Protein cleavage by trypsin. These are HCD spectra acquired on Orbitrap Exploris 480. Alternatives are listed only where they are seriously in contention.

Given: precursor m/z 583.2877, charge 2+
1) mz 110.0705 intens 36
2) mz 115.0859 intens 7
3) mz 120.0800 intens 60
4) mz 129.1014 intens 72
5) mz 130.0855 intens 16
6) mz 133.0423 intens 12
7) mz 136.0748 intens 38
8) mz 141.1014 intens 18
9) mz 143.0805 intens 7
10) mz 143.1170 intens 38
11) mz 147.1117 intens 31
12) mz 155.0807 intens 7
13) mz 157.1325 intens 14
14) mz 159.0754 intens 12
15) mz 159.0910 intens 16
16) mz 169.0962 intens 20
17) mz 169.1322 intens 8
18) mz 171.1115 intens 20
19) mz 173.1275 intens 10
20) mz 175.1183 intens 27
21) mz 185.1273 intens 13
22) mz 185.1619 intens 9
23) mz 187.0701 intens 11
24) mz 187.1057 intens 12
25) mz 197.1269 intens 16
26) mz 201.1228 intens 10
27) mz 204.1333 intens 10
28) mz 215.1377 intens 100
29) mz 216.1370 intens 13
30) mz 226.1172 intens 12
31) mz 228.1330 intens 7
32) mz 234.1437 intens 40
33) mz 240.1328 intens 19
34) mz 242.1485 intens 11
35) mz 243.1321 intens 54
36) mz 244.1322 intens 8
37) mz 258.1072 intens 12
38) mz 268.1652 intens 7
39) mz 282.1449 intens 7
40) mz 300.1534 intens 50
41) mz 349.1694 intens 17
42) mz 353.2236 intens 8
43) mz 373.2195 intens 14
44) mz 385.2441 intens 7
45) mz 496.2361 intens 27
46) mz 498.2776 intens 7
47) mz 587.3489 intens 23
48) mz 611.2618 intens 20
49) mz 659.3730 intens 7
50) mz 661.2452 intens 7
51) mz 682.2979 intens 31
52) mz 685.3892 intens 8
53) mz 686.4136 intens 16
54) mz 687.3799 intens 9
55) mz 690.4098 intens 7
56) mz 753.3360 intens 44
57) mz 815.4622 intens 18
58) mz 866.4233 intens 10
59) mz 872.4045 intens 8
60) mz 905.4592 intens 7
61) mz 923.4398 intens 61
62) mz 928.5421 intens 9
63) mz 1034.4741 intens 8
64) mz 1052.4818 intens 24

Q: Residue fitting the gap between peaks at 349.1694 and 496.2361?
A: The gap comes to 147.0667. The residue that fits is phenylalanine (F), residue mass 147.0684.

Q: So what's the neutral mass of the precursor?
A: 1164.561 Da, i.e. (m/z − 1.00728) × 2.

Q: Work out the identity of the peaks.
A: 115.0859 (internal AA-CO); 120.0800 (immonium F); 129.1014 (y1-H2O); 130.0855 (y1-NH3); 143.0805 (internal AA); 143.1170 (internal GL-CO); 147.1117 (y1); 157.1325 (internal LA-CO); 159.0754 (internal EG-CO); 171.1115 (internal GL); 185.1273 (internal LA); 187.0701 (internal EG); 215.1377 (a2); 234.1437 (y2); 242.1485 (internal GLA); 243.1321 (b2); 258.1072 (internal AAD); 282.1449 (b3-H2O); 300.1534 (b3); 349.1694 (y3); 496.2361 (y4); 611.2618 (y5); 682.2979 (y6); 753.3360 (y7); 866.4233 (y8); 923.4398 (y9); 1034.4741 (y10-H2O); 1052.4818 (y10)

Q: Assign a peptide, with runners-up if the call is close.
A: IEGLAADFDSK
Certainty: near certain, 99%

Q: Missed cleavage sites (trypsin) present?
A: No, none.

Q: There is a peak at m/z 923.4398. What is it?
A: m/z 923.4398 is assigned as y9, that is, the last 9 residues (GLAADFDSK), charge 1+.

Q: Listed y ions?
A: y1, y2, y3, y4, y5, y6, y7, y8, y9 and y10.